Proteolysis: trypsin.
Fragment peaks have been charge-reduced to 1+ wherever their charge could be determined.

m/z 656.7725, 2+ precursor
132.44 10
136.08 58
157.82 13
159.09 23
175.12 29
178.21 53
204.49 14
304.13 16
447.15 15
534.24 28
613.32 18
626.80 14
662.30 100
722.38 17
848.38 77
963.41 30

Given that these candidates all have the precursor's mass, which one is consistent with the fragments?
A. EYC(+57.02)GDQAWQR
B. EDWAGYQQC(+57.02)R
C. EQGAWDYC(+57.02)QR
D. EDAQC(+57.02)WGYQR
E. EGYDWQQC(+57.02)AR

Answer: E

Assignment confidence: 0.99
Peak annotations: 136.08 (Imm-Y) | 159.09 (Imm-W) | 175.12 (y1) | 447.15 (b4-H2O) | 534.24 (y4) | 662.30 (y5) | 848.38 (y6) | 963.41 (y7)